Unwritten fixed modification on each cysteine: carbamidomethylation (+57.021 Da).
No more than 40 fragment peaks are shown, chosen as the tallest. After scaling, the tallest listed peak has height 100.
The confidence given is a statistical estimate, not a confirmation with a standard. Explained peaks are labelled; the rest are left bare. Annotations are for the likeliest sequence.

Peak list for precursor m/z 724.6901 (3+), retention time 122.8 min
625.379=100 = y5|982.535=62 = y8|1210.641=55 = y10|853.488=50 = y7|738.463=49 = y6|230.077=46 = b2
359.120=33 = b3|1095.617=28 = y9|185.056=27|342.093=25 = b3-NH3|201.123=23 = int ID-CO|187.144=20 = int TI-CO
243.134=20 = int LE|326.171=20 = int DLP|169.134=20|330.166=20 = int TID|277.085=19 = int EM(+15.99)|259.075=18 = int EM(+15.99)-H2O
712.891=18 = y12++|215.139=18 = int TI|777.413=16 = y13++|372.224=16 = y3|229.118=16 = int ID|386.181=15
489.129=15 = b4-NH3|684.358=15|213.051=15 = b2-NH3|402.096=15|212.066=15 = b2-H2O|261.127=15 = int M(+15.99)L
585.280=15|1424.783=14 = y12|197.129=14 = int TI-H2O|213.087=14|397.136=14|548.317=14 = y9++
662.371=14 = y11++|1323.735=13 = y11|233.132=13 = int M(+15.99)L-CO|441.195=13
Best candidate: DNEM(+15.99)LETIDIEDLPRPQK (confident)
Modified residues: oxidation on M4; Precursor error: +3.2 ppm; Bonds covered: 12 of 17; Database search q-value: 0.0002; Order not fixed by the main ion series: D1-N2, M4-L5, P14-R15, P16-K18

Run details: Species listed for the study: Caenorhabditis elegans and Homo sapiens. The proteins had been digested by trypsin. Instrument: Q Exactive HF, HCD.